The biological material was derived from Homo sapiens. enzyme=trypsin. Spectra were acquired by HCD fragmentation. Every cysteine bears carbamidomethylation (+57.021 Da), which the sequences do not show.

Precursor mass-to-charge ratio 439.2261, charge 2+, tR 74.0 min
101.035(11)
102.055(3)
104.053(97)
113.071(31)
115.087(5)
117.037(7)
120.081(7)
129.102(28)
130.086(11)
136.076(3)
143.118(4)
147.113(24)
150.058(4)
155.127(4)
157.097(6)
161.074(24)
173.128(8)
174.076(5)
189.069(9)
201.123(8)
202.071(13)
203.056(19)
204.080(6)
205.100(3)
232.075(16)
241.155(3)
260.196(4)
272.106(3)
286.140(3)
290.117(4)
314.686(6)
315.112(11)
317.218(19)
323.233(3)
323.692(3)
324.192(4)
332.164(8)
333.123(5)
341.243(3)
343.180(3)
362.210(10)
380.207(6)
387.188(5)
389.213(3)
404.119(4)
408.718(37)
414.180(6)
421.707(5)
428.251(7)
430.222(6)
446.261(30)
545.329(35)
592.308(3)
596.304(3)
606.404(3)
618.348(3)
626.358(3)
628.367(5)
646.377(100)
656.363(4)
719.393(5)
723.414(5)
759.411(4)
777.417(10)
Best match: (+43.01)-GMTVEGLK
Chance of being right: 0.99
Runners-up: none
Formula: C36H64N10O13S | Calculated mass: 876.4375 Da | Precursor error: +0.2 ppm | Cleavages seen: 7 of 7 | Precursor neutral mass: 876.438 Da | Stretches of unproven order: none
Explained peaks: b1 at 101.035 | imm. E at 102.055 | imm. M at 104.053 | y1-H2O at 129.102 | y1-NH3 at 130.086 | y1 at 147.113 | int TV-CO at 173.128 | int TV at 201.123 | a2 at 204.080 | b2 at 232.075 | y2 at 260.196 | int VEG at 286.140 | y6-H2O^2 at 314.686 | b3-H2O at 315.112 | y3 at 317.218 | y6^2 at 323.692 | int MTV at 332.164 | b3 at 333.123 | y7-H2O^2 at 380.207 | int TVEG at 387.188 | y7^2 at 389.213 | b4-H2O at 414.180 | y4-H2O at 428.251 | prec-H2O^2 at 430.222 | y4 at 446.261 | y5 at 545.329 | y6-H2O at 628.367 | y6 at 646.377 | y7-H2O at 759.411 | y7 at 777.417